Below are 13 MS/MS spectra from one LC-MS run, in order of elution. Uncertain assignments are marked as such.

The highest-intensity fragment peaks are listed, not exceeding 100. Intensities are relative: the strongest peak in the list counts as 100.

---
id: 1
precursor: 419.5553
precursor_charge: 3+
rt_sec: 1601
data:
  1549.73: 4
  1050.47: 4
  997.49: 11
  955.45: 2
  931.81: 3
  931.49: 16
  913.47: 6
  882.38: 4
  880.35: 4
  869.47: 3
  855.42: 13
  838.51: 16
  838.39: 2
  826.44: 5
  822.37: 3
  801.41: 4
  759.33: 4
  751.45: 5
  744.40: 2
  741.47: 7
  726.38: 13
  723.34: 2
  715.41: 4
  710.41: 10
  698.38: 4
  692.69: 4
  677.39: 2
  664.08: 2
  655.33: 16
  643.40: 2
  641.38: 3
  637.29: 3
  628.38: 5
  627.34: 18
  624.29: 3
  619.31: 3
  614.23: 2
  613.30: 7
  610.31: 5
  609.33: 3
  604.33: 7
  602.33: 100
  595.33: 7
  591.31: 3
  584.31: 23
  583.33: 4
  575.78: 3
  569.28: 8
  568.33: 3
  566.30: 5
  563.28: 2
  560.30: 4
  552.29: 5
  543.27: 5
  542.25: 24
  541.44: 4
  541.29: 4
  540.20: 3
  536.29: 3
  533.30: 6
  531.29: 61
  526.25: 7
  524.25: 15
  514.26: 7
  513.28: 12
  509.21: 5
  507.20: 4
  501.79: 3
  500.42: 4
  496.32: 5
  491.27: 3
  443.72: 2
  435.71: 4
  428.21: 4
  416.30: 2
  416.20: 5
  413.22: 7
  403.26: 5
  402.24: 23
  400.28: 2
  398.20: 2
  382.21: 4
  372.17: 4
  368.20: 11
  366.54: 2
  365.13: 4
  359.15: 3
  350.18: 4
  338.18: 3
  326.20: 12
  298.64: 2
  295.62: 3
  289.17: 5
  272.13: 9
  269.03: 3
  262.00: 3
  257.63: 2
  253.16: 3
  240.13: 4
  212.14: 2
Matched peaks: y2 +NR (289.17), y3 +L (402.24), y4 +E (531.29), y5 +A (602.33), y6 +I (715.41), y8 +SE (931.49), b4 (413.22), b5 +E (542.25), b6 +I (655.33), b7 +A (726.38), b8 +E (855.42), b8^2 (428.21), y2-NH3 (272.13), y4-H2O (513.28), y4-NH3 (514.26), y4-NH3^2 (257.63), y5-H2O (584.31), y6-NH3 (698.38), y7-H2O (826.44), y8-H2O (913.47), b5-H2O (524.25), b8-NH3 (838.39), a6 (627.34)
Sequences that fit:
1. NT[Dehydrated]KSEIAELNR, probability 40%
2. NTKSE[Dehydrated]IAELNR, probability 35%
3. NTKS[Dehydrated]EIAELNR, probability 15%
Same sequence; the site is what is uncertain.
From protein: Keratin, type II cytoskeletal 4 (KRT4, P19013)
Observed mass: 1255.644 Da

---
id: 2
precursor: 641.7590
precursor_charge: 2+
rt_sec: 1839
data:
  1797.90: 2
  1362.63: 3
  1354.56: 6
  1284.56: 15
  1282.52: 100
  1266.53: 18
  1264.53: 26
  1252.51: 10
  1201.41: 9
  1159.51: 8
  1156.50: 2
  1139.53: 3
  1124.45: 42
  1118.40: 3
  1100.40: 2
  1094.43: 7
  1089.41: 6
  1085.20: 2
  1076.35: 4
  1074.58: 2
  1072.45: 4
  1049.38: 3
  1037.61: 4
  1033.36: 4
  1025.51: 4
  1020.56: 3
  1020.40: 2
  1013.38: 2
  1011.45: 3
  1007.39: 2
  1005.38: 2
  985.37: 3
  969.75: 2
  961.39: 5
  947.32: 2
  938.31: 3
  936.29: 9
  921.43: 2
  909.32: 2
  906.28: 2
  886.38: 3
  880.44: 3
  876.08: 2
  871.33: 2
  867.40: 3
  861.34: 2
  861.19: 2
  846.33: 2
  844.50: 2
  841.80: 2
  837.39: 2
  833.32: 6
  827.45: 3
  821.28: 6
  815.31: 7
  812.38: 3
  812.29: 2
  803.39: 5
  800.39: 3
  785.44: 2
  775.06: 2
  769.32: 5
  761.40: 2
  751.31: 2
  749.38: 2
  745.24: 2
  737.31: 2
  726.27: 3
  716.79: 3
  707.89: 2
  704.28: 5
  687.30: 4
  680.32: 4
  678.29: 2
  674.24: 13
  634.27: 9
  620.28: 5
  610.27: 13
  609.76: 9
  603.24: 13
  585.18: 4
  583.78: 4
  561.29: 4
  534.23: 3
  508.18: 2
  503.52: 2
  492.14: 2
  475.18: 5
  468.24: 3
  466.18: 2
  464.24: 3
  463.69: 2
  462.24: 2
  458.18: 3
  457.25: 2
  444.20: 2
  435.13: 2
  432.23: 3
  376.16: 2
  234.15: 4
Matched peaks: y2 +SK (234.15), y6 (680.32), y7 +E[Cation:Al] (833.32), y8 +Q (961.39), y9 +Y (1124.45), b6 (674.24), b7 +M[Oxidation] (821.28), b8 +D (936.29), b9 +I (1049.38), y7-H2O (815.31), b5-H2O (585.18), b10-H2O (1118.40), precursor-CH4SO^2 (609.76), precursor (1282.52)
Sequences that fit:
1. SAYQEAM[Oxidation]DISK plus an aluminium ion in place of three protons (+23.958 Da), site not determined, probability 90%
From protein: 14-3-3 protein sigma (SFN, P31947)
Observed mass: 1281.503 Da

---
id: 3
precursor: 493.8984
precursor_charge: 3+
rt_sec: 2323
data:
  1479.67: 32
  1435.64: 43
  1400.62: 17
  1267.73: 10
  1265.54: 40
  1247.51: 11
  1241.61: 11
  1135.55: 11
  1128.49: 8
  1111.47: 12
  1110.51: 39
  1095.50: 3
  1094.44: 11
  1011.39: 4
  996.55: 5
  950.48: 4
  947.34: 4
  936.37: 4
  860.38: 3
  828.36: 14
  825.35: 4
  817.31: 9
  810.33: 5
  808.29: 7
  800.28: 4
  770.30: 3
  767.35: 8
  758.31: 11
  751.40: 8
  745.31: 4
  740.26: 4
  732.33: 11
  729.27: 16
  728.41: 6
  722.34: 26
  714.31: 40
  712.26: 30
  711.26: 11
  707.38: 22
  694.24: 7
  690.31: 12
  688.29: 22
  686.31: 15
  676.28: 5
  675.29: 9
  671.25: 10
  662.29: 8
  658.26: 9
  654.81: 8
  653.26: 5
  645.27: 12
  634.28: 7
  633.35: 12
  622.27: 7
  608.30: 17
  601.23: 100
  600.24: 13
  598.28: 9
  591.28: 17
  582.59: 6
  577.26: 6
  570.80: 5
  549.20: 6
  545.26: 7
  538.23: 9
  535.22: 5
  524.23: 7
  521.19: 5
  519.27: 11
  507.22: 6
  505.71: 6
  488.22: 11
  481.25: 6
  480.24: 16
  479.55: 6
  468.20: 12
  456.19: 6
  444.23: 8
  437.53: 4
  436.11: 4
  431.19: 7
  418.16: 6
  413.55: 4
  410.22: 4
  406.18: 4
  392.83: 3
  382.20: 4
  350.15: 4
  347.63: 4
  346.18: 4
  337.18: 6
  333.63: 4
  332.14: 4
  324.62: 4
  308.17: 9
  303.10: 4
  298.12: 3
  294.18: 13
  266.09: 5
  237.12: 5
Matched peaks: y2 +FK (294.18), y4 +GE (480.24), y5 +Q (608.30), y6 +N (722.34), y9^2 +D[Cation:Al]TL (538.23), b3 +LGH (308.17), b6 +PD[Cation:Al]T (645.27), y5-NH3 (591.28), y12-NH3^2 (675.29), precursor-NH3^3 (488.22), precursor (1479.67)
Sequences that fit:
1. LGHPDTLNQGEFK, carrying an aluminium ion in place of three protons (+23.958 Da) at an undetermined site, probability 40%
Observed mass: 1478.673 Da

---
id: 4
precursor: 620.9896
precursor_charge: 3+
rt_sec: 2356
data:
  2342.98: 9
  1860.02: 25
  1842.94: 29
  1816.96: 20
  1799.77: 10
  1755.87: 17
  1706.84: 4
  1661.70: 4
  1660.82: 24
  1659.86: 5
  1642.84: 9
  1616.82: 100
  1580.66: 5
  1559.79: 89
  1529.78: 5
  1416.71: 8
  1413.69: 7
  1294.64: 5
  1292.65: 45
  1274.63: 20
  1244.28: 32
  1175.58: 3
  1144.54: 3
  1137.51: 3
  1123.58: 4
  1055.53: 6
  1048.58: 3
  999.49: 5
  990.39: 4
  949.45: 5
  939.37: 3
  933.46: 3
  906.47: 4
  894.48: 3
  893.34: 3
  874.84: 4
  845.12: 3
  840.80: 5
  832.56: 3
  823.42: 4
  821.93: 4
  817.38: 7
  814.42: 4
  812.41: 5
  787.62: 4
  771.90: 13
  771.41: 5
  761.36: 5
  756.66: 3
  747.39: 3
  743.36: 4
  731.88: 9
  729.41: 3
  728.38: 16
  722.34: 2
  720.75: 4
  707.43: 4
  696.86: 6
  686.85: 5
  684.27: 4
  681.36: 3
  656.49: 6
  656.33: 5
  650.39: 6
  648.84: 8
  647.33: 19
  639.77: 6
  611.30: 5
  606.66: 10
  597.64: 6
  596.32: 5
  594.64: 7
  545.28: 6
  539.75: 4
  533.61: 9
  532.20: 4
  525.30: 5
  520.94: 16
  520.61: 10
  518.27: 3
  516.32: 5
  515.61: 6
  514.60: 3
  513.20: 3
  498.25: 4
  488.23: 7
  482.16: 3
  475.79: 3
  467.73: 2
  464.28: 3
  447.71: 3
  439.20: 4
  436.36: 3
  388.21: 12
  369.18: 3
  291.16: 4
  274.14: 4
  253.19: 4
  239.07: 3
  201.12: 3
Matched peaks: y3 +SGK (291.16), y4 +P (388.21), y5 +K (516.32), y12 (1292.65), y14^2 +AV (731.88), y15 +P (1559.79), y16 +T (1660.82), b2 +SL (201.12), b9 (894.48), y3-NH3 (274.14), y9-H2O (949.45), y10-H2O^2 (539.75), y12-H2O (1274.63), y15-H2O^2 (771.41), y15-NH3^2 (771.90), y16-H2O (1642.84), y16-H2O^2 (821.93), b14-H2O^2 (728.38), int. PAVPV (464.28)
Sequences that fit:
1. SLTPAVPVESKPDKPSGK, carrying an aluminium ion in place of three protons (+23.958 Da) at an undetermined site, probability 25%
Observed mass: 1859.947 Da

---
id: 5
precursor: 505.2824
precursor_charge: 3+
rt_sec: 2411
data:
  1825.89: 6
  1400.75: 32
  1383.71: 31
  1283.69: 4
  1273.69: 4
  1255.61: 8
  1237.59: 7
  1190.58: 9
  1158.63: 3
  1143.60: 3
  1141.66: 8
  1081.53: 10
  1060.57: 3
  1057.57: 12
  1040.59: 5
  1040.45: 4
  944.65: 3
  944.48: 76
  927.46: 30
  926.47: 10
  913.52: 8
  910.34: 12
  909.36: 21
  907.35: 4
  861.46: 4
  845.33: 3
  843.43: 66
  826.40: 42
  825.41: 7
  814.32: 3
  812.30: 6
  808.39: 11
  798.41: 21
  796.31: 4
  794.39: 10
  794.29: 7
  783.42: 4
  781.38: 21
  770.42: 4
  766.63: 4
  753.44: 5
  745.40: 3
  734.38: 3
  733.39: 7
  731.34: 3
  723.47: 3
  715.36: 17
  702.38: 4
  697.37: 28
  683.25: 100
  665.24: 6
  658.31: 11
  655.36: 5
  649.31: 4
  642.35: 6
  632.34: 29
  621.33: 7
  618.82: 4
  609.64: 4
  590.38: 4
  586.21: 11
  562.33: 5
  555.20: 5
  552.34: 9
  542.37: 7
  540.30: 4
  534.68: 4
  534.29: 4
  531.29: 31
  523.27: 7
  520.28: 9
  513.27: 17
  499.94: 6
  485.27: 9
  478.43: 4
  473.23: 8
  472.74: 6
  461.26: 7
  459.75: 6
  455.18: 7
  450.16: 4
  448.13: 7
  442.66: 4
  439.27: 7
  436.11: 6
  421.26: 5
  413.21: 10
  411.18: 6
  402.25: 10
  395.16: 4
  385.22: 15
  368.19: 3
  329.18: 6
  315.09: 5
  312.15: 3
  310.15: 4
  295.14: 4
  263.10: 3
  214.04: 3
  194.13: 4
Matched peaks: y3 +NLR (402.25), y4 +E (531.29), y5 +T (632.34), y6 +T[Dehydrated] (715.36), y7 +Q (843.43), y8 +T (944.48), y8^2 (472.74), y9 +L (1057.57), y10 +T (1158.63), y12 +KN (1400.75), y3-NH3 (385.22), y4-H2O (513.27), y6-H2O (697.37), y7-H2O (825.41), y7-NH3 (826.40), y7-H2O^2 (413.21), y8-H2O (926.47), y8-NH3 (927.46), y9-H2O^2 (520.28), y11-NH3 (1255.61), y12-NH3 (1383.71), b4-H2O (439.27), int. NTL (329.18)
Sequences that fit:
1. LKNTLTQT[Dehydrated]TENLR, probability 90%
From protein: Desmoplakin (DSP, P15924)
Observed mass: 1512.825 Da
Stretches of unproven order: K2-N3, N11-R13

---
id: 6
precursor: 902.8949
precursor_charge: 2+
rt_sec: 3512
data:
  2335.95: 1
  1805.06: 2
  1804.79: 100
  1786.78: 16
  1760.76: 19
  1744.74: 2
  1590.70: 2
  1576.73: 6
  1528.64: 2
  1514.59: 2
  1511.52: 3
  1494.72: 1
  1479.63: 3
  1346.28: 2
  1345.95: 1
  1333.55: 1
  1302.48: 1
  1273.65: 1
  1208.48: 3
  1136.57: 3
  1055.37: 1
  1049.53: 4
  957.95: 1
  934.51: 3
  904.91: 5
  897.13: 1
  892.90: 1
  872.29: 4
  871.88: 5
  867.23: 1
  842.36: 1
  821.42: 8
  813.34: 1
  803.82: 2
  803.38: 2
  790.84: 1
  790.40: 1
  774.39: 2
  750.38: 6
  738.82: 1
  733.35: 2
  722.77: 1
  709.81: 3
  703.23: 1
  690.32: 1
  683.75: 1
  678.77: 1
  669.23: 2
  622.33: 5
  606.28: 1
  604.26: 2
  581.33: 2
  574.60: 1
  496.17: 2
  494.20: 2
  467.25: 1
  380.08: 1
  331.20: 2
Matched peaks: y5 (622.33), y6 +Q (750.38), y7 +A (821.42), y8 +L (934.51), y9 +D (1049.53), y10 +S (1136.57), y12^2 +E[Cation:Al]E (709.81), y14 +AT (1590.70), b6 (669.23), y6-NH3 (733.35), b14-NH3 (1514.59), precursor (1804.79)
Sequences that fit:
1. VDATEESDLAQQYGVR plus an aluminium ion in place of three protons (+23.958 Da), site not determined, probability 90%
From protein: Protein disulfide-isomerase (P4HB, P07237)
Observed mass: 1803.775 Da

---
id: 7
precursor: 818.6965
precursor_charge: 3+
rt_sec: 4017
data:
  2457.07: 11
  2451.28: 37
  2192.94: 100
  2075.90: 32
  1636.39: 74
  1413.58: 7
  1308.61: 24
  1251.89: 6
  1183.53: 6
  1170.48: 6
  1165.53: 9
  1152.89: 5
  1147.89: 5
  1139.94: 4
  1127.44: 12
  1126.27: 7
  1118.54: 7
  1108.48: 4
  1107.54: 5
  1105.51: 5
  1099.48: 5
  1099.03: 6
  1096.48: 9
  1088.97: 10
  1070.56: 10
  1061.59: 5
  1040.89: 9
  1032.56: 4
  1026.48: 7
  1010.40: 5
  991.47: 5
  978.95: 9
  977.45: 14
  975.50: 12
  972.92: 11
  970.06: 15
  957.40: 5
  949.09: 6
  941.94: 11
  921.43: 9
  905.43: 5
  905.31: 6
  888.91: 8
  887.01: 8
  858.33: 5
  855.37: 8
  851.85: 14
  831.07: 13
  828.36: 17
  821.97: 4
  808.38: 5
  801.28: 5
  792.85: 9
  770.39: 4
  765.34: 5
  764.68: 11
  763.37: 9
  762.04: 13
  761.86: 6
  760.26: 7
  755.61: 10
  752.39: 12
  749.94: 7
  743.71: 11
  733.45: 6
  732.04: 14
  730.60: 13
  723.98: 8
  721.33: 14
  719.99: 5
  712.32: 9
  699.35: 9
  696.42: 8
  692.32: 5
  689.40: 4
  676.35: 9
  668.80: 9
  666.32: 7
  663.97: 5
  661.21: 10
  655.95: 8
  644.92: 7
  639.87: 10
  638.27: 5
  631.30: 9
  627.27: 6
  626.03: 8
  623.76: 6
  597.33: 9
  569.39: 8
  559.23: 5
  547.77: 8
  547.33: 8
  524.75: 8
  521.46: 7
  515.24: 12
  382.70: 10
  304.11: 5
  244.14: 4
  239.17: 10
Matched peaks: y5 (666.32), y6 +P (763.37), y8 +SA (921.43), y9 +W (1107.54), y14^2 (792.85), y17-H2O^2 (972.92)
Sequences that fit:
1. YVNNYTNSFGGEWSAPDTM[Oxidation]KR selected as M+1, probability 20%
2. YVN[Deamidated]NYTNSFGGEWSAPDTM[Oxidation]KR, probability 10%
3. YVNN[Deamidated]YTNSFGGEWSAPDTM[Oxidation]KR, probability 10%
4. YVNNYTN[Deamidated]SFGGEWSAPDTM[Oxidation]KR, probability 10%
Observed mass: 2453.068 Da (M+1 peak)

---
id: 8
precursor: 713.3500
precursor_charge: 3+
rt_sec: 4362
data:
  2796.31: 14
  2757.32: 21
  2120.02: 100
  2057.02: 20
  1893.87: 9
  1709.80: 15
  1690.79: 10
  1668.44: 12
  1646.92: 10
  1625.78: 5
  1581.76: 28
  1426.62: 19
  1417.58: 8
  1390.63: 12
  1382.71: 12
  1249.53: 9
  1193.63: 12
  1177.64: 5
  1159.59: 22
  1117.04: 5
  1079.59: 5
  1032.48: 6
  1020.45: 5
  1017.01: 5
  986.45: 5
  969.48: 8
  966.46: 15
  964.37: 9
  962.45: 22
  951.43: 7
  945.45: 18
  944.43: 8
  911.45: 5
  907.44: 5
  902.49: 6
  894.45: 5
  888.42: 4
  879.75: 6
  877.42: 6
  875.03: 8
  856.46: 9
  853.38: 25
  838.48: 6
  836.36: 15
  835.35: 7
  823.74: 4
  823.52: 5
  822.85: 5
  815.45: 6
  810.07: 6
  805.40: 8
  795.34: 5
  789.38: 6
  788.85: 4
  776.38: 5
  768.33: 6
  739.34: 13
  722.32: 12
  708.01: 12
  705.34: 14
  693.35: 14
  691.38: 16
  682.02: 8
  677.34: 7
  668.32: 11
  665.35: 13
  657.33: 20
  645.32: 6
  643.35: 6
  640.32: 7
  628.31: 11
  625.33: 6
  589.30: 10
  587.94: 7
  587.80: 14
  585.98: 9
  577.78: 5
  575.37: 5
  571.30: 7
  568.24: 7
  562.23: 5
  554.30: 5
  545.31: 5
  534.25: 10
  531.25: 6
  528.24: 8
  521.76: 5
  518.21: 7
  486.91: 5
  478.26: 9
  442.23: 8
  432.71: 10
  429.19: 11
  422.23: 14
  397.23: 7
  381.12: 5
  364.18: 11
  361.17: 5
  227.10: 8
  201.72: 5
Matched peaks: y5 (739.34), y6 +N (853.38), y7 +L (966.46), y12 (1581.76), y15^2 +VEK (969.48), b4 (429.19), b8 (962.45), b11^2 +PLL (643.35), y5-NH3 (722.32), y5-H2O^2 (361.17), y6-NH3 (836.36), y9-NH3 (1159.59), y14-NH3^2 (911.45), b6-H2O (668.32), b8-H2O (944.43), b10-H2O^2 (577.78), b12-NH3 (1382.71), int. EKEF (534.25)
Sequences that fit:
1. EAVEKEFEPLLNW[Dioxidation]MKDK, probability 15%
2. EAVEKEFEPLLNWM[Dioxidation]KDK, probability 15%
Same sequence; the site is what is uncertain.
Observed mass: 2137.028 Da

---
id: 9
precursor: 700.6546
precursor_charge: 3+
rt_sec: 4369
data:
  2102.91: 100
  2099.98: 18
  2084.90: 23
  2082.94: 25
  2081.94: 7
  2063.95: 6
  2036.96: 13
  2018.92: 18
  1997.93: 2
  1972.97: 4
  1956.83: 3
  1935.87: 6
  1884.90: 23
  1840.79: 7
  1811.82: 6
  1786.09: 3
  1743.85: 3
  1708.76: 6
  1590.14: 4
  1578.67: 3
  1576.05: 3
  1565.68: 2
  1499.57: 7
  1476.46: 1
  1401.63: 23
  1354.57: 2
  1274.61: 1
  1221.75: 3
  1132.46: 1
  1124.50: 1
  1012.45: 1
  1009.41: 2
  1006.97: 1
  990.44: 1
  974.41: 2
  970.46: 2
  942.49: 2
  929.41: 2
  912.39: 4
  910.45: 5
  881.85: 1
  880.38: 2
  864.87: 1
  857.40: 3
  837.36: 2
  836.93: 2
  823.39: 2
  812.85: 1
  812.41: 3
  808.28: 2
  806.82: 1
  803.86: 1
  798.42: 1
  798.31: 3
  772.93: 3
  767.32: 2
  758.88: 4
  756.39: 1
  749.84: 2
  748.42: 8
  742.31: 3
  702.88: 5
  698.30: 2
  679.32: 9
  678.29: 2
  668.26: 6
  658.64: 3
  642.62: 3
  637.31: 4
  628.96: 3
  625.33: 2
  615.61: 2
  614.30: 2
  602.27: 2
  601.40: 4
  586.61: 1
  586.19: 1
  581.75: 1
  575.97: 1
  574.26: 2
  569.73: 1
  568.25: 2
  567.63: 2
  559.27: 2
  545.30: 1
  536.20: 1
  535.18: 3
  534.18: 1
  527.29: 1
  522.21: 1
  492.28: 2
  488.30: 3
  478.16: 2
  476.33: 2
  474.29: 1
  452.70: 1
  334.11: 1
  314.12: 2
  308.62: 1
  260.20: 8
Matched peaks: none made
Sequences that fit: not identified
Observed mass: 2098.942 Da

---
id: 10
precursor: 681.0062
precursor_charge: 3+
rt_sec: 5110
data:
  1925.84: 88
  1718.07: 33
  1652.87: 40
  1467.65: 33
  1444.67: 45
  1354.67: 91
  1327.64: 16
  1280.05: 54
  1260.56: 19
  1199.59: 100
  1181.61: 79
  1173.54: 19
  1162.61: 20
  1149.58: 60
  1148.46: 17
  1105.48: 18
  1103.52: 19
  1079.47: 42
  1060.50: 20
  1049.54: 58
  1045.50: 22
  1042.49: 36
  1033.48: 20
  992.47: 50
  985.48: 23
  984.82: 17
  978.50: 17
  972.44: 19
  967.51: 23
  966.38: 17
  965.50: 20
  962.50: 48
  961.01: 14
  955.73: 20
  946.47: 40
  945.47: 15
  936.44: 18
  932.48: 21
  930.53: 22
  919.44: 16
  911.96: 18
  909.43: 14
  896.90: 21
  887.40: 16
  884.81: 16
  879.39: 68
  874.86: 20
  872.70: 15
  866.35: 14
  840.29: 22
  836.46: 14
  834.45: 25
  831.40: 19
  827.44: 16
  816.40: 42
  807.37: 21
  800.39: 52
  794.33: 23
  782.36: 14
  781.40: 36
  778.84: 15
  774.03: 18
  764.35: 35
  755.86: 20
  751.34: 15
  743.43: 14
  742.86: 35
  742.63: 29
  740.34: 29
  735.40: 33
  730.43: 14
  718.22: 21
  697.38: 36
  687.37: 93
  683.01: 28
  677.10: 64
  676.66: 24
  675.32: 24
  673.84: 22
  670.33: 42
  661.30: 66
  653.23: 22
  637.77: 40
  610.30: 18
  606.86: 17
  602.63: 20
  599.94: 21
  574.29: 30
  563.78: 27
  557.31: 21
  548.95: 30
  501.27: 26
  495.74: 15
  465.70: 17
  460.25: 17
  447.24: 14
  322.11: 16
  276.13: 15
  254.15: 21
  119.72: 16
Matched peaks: y5 (574.29), y6 +L (687.37), y7 +F (834.45), y8 +Q (962.50), y9 +S (1049.54), y10 +I (1162.61), y15^2 (911.96), y16^2 +F (985.48), b6 (751.34), b7 +Q (879.39), b8 +I (992.47), b11 +SQF (1354.67), y8-NH3 (945.47), precursor-NH3^3 (675.32)
Sequences that fit:
1. AFKQM[Oxidation]EQISQFLQAAER, probability 99%
From protein: Transgelin-2 (TAGLN2, P37802)
Observed mass: 2039.997 Da
Stretches of unproven order: K3-E6, Q13-R17

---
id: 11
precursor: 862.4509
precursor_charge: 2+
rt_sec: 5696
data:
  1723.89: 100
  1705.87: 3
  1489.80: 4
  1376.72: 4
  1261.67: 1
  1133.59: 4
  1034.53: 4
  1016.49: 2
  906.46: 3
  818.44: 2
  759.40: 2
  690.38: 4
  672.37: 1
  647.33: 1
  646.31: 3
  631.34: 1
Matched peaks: y5 (646.31), y6 +L (759.40), y7 +F (906.46), y8 +Q (1034.53), y9 +V (1133.59), y10 +K (1261.67), y10^2 (631.34), y11 +D (1376.72), y12 +I (1489.80), b6 (690.38), b7 +Q (818.44), b6-H2O (672.37), precursor (1723.89)
Sequences that fit:
1. SFIDKVQFLEQQNK, probability 99%
From protein: Keratin, type II cytoskeletal 4 (KRT4, P19013)
Observed mass: 1722.887 Da
Stretches of unproven order: S1-F2, E10-K14

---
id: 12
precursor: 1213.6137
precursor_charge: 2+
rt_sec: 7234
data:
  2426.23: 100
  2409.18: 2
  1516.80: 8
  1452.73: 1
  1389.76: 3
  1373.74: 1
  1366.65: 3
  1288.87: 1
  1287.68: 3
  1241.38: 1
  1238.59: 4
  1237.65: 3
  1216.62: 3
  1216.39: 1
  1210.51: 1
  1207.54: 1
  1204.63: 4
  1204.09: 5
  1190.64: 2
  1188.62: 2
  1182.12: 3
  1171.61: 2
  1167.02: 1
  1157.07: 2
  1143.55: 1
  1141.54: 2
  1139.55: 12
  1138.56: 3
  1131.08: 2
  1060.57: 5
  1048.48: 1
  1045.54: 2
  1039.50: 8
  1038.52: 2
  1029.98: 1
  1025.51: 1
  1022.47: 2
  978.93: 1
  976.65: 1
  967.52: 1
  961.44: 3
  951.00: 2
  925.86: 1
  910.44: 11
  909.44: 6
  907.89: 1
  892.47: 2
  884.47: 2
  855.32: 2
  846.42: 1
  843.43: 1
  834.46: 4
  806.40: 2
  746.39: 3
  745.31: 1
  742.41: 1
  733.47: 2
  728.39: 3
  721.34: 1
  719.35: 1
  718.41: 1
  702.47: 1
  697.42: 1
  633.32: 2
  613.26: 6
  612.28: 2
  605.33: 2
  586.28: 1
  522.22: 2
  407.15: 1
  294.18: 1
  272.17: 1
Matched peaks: y2 +FK (294.18), y5 +GM[Oxidation]N[Deamidated] (613.26), y8 +PTV (910.44), y10 +TQ (1139.55), y11 +V (1238.59), y12 +Q (1366.65), y21^2 (1157.07), b6 (633.32), b7 +L (746.39), b10 +SNL (1060.57), b11 +Q (1188.62), b12 +V (1287.68), b14 +TQ (1516.80), b7-H2O (728.39), b11-NH3 (1171.61), a6 (605.33), a7 (718.41), precursor-H2O^2 (1204.63), precursor (2426.23)
Sequences that fit:
1. LLDFGSLSNLQVTQPTVGM[Oxidation]N[Deamidated]FK, probability 40%
Observed mass: 2425.213 Da

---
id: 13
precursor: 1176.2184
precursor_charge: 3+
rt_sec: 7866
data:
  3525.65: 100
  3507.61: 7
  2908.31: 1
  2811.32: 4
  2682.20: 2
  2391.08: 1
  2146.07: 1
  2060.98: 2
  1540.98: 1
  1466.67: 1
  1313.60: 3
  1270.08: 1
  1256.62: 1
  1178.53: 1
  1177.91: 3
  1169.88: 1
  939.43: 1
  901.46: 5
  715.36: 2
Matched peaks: y9 (901.46), y14 (1466.67), y26 (2811.32), b6 (715.36), b21 (2391.08), b24 +FSG (2682.20), precursor-H2O^3 (1169.88), precursor (3525.65)
Sequences that fit:
1. ESKEQLPPM[Oxidation]SEDFLLDALSEDFSGPQNASSLK selected as M+1, probability 30%
Observed mass: 3525.633 Da (M+1 peak)

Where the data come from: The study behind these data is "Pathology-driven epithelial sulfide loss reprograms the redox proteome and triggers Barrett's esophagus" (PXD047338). The sample was obtained from Homo sapiens. Biopsies lysed in HEN buffer with NBF-Cl; persulfidated proteins enriched (dimedone-based switch) or total proteome after methanol/chloroform precipitation; trypsin digestion, HLB desalting; nanoLC C18 gradient, timsTOF Pro 2 PASEF DDA; PEAKS Online. The sample: material: esophageal biopsy. The proteins had been digested by trypsin. The spectra were recorded on timsTOF Pro 2.